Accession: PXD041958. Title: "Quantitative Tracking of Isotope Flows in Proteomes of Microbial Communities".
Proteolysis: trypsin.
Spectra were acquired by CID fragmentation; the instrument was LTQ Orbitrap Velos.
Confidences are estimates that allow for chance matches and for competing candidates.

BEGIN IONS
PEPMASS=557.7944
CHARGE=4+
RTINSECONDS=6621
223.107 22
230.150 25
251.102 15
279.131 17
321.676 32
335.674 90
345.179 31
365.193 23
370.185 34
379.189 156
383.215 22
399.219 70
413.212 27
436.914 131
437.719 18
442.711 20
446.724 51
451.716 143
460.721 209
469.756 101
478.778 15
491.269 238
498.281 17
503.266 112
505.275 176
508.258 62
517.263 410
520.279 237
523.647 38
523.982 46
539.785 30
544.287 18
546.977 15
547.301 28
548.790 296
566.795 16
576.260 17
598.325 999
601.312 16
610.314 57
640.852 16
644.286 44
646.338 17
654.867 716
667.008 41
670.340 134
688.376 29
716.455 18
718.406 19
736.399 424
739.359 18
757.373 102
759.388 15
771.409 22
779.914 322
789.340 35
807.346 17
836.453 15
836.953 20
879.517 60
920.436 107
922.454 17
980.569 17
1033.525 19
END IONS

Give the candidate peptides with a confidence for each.
TKDPDISYIVSALDN(deam)LVAHR
Confidence in the match: 90%

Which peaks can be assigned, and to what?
{"y3": 383.215, "y7++": 413.212, "y8++": 469.756, "y9++": 505.275, "y10++": 548.790, "y11++": 598.325, "y11+++": 399.219, "y12++": 654.867, "y12+++": 436.914, "y13++": 736.399, "y13+++": 491.269, "y14++": 779.914, "y14+++": 520.279, "y15++": 836.453, "y18+++": 667.008, "b2": 230.150, "b3": 345.179, "b5++": 279.131, "b6": 670.340, "b6++": 335.674, "b7": 757.373, "b7++": 379.189, "b8": 920.436, "b8++": 460.721, "b9": 1033.525, "b9++": 517.263, "b10++": 566.795, "b11++": 610.314, "y10-H2O++": 539.785, "b7-H2O": 739.359, "b7-H2O++": 370.185, "b8-H2O++": 451.716, "b9-H2O++": 508.258, "b11-H2O++": 601.312, "internal SY-CO": 223.107, "internal SY": 251.102, "y15++ M+1": 836.953}

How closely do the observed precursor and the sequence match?
A theoretical m/z of 557.7944 puts the error at 0.0 ppm.

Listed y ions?
y3, y7, y8, y9, y10, y11, y12, y13, y14, y15 and y18.

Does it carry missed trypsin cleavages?
Total missed: 1 (after K2).